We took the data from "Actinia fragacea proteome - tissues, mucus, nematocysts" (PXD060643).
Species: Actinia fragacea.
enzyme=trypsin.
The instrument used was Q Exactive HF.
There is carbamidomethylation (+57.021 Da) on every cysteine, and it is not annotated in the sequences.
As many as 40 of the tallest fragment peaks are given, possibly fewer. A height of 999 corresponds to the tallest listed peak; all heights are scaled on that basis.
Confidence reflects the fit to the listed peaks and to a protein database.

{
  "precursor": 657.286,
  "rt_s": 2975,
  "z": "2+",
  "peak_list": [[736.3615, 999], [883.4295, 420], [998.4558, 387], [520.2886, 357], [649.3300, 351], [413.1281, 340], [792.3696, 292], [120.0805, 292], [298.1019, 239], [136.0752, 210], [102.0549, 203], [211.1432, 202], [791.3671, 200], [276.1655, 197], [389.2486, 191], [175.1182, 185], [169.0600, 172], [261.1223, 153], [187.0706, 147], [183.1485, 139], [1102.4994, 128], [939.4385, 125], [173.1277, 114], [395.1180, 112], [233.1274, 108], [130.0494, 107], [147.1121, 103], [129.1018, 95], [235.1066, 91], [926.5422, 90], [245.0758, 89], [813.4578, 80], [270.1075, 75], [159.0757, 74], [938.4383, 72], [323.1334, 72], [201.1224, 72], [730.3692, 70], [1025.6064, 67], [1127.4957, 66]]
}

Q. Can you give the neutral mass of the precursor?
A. That works out to 1312.557 Da: (m/z − 1.00728) × 2.

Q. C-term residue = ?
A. That is arginine (R).

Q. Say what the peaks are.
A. a1 (102.0549); F immonium (120.0805); a2 (159.0757); b2-H2O (169.0600); y1 (175.1182); b2 (187.0706); int(FS) (235.1066); int(ED) (245.0758); y2 (276.1655); b3-H2O (298.1019); y3 (389.2486); b4-H2O (413.1281); y4 (520.2886); y5 (649.3300); y6 (736.3615); y7 (883.4295); y8 (998.4558); y9 (1127.4957)

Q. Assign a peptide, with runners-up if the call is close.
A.
1. EGEDFSEMLTR: very strong

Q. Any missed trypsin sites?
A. Zero.

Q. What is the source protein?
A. Endoplasmic reticulum chaperone BIP (LOC116298213, A0A6P8IAZ2, Actinia tenebrosa), residues 321 to 331.

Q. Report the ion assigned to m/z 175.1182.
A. m/z 175.1182: y1, the last residue (R), charge 1+.